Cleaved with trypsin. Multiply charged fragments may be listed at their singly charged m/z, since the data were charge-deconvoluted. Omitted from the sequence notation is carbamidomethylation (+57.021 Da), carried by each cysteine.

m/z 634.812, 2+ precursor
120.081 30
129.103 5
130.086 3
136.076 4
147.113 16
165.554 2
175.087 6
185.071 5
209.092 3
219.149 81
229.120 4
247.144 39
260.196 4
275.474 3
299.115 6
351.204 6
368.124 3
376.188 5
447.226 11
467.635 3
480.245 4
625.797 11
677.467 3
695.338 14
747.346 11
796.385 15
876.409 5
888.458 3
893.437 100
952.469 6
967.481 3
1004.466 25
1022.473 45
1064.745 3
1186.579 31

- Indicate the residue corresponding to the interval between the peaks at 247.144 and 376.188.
  The gap amounts to 129.044; the matching residue is glutamate (E) at residue mass 129.043.

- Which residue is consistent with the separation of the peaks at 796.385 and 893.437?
  gap=97.052; residue=proline (P); residue mass=97.053

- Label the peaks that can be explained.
  147.113 [y1 +K]; 351.204 [y3 +GF]; 480.245 [y4 +E]; 695.338 [y6 +TN]; 796.385 [y7 +T]; 893.437 [y8 +P]; 447.226 [y8++]; 1022.473 [y9 +E]; 247.144 [b2 +FV]; 376.188 [b3 +E]; 129.103 [y1-H2O]; 130.086 [y1-NH3]; 876.409 [y8-NH3]; 1004.466 [y9-H2O]; 219.149 [a2]; 229.120 [int VE]; 120.081 [immonium F]

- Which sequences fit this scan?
  FVEPTTNEGFK - 99%